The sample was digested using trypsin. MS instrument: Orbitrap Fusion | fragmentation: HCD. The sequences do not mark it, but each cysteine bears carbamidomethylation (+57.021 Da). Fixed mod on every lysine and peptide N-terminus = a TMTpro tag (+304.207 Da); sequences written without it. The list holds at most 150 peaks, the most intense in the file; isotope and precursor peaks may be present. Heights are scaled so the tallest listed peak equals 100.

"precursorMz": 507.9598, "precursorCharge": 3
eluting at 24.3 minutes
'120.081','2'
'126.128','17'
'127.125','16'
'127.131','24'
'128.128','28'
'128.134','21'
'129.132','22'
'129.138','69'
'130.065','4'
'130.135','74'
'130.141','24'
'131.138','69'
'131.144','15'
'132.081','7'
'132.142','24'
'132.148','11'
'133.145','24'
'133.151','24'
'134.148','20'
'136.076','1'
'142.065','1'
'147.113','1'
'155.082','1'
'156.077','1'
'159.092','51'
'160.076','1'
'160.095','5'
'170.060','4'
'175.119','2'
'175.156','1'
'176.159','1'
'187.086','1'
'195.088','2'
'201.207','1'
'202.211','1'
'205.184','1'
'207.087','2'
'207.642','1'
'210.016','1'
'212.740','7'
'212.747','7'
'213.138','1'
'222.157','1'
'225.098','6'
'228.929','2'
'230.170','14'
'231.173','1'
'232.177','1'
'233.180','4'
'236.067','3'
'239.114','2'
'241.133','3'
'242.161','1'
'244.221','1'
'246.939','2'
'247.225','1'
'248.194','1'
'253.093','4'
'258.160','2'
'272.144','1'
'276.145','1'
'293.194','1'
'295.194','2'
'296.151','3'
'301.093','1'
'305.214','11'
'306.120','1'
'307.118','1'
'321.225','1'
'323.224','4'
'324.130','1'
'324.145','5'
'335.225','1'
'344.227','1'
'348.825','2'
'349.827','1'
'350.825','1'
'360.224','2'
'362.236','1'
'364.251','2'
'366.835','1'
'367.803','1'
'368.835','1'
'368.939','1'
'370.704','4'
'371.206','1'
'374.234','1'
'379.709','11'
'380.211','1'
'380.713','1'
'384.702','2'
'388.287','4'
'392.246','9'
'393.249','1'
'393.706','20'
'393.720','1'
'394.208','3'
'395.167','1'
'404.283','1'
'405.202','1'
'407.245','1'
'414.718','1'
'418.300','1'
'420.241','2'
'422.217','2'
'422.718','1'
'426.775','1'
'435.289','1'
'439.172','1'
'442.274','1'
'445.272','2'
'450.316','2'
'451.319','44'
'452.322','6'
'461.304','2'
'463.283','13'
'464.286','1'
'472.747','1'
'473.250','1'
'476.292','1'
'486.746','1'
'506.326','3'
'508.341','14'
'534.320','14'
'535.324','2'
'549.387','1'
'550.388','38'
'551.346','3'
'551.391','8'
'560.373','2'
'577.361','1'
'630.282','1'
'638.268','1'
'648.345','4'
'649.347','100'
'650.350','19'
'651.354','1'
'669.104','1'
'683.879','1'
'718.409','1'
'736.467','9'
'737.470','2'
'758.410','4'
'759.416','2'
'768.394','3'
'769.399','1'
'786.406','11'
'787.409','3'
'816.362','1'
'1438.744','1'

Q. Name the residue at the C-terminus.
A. That is lysine (K).

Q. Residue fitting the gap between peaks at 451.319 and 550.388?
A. The observed gap, 99.069, agrees with the residue mass of valine (V), 99.068.

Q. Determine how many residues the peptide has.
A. The peptide is 8 residues long.

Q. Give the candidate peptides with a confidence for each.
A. SAADHWVK
Assignment confidence: near certain

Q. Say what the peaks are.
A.
  126.128 reporter
  127.125 reporter
  127.131 reporter
  128.128 reporter
  128.134 reporter
  129.132 reporter
  129.138 reporter
  130.135 reporter
  130.141 reporter
  131.138 reporter
  131.144 reporter
  132.142 reporter
  132.148 reporter
  133.145 reporter
  133.151 reporter
  134.148 reporter
  159.092 immonium W
  160.095 immonium W 13C
  225.098 internal-DH-CO
  253.093 internal-DH
  296.151 internal-HW-CO
  305.214 intact tag
  324.130 internal-ADH
  324.145 internal-HW
  360.224 y3-NH3++
  364.251 a1
  384.702 b5-H2O++
  392.246 b1
  393.249 b1 13C
  393.706 b5++
  394.208 b5++ 13C
  395.167 internal-AADH
  435.289 a2
  439.172 internal-DHW
  445.272 b2-H2O
  451.319 y1
  452.322 y1 13C
  463.283 b2
  464.286 b2 13C
  486.746 b6++
  506.326 a3
  534.320 b3
  535.324 b3 13C
  550.388 y2
  551.391 y2 13C
  649.347 b4
  650.350 b4 13C
  651.354 b4 13C2
  736.467 y3
  737.470 y3 13C
  758.410 a5
  759.416 a5 13C
  768.394 b5-H2O
  769.399 b5-H2O 13C
  786.406 b5
  787.409 b5 13C

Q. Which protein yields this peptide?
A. WD repeat and FYVE domain-containing protein 3 (Wdfy3, A0A8I6A7K7), residues 3445 to 3452; number of other genes with the same peptide: 1.

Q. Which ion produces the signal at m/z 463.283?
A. That's b2 at m/z 463.283, in other words the first 2 residues (SA), charge 1+.